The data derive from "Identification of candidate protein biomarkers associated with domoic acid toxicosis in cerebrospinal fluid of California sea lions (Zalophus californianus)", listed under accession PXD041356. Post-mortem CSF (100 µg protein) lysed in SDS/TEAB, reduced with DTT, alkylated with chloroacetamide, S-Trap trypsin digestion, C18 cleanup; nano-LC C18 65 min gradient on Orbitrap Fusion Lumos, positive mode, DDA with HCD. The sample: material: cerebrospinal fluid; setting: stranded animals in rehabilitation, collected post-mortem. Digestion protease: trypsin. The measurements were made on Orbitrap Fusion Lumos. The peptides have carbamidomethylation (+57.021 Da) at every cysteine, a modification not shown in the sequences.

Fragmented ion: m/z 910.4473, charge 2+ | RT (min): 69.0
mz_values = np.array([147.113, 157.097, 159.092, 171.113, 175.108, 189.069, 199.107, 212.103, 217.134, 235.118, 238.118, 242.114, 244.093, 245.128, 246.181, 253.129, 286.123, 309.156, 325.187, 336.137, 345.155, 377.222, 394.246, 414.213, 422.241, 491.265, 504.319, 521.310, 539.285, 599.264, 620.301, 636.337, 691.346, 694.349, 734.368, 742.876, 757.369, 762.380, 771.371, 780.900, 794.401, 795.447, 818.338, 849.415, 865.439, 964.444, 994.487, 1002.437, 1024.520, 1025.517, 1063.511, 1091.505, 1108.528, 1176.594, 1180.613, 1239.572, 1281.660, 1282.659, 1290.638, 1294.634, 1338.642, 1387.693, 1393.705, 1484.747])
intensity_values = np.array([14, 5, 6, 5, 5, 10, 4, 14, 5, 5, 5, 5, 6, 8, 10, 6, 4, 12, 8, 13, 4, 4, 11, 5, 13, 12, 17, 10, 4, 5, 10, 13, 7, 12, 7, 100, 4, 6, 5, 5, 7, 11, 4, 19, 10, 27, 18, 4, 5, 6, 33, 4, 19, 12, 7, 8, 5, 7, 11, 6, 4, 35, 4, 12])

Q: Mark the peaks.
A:
147.113	y1 +K
246.181	y2 +V
377.222	y3 +M
491.265	y4 +N
620.301	y5 +E
691.346	y6 +A
762.380	y7 +A
849.415	y8 +S
964.444	y9 +D
1063.511	y10 +V
1176.594	y11 +I
1290.638	y12 +N
1387.693	y13 +P
694.349	y13(2+)
1484.747	y14 +P
742.876	y14(2+)
189.069	b2 +MG
336.137	b3 +F
757.369	b7
734.368	y14-NH3(2+)
212.103	PN internal
217.134	FP-CO internal
244.093	EN internal
245.128	FP internal
309.156	PPN internal
325.187	PNI internal
422.241	PPNI internal
521.310	PPNIV internal
539.285	PNIVD internal
636.337	PPNIVD internal

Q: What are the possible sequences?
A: MGFPPNIVDSAAENMVK (90%)

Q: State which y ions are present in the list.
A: y1, y2, y3, y4, y5, y6, y7, y8, y9, y10, y11, y12, y13 and y14.

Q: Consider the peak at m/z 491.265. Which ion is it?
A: m/z 491.265 represents y4, namely the last 4 residues (NMVK), charge 1+.

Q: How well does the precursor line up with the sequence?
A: Computed m/z 910.4395, giving +8.6 ppm error.